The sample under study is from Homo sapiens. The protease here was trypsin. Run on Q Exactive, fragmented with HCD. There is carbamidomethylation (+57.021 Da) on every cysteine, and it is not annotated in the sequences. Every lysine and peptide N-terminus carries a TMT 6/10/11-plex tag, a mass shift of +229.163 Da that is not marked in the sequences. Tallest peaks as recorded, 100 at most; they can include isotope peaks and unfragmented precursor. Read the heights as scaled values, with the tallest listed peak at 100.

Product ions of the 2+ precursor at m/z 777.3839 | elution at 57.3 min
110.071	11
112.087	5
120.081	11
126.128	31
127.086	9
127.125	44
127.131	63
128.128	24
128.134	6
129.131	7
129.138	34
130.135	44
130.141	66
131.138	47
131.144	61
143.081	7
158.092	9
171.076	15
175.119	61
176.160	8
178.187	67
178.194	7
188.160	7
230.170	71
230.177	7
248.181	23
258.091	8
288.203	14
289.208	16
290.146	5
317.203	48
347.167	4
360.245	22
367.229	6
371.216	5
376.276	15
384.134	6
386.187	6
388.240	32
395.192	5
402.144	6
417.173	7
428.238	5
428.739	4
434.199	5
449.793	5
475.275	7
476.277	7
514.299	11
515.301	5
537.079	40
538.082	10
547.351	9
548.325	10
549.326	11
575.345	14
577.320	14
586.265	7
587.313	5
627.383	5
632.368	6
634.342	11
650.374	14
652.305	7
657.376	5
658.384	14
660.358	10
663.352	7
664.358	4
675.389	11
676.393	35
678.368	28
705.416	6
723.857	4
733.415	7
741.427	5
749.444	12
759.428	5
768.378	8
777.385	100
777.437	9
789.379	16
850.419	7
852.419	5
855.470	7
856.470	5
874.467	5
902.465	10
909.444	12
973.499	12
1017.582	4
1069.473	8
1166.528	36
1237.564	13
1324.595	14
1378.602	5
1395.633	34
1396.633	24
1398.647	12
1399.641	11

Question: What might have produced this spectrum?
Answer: SAPCGSLAFSGDR
Confidence: 0.99

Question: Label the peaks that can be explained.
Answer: R-17 immonium = 112.087, F immonium = 120.081, tag reporter = 126.128, tag reporter = 127.125, tag reporter = 127.131, tag reporter = 128.128, tag reporter = 128.134, tag reporter = 129.131, tag reporter = 129.138, tag reporter = 130.135, tag reporter = 130.141, tag reporter = 131.138, tag reporter = 131.144, y1-17 = 158.092, y1 = 175.119, cleaved tag = 230.170, a1 = 289.208, y2 = 290.146, b1 = 317.203, y3 = 347.167, a2 = 360.245, b2 = 388.240, int(PCGS) = 402.144, y4-17 = 417.173, y4 = 434.199, int(PCGSLA) = 586.265, y6 = 652.305, parent-18^2+ = 768.378, parent^2+ = 777.385, b6 = 789.379, y8 = 852.419, a7 = 874.467, b7 = 902.465, y9 = 909.444, b8 = 973.499, y10 = 1069.473, y11 = 1166.528, y12 = 1237.564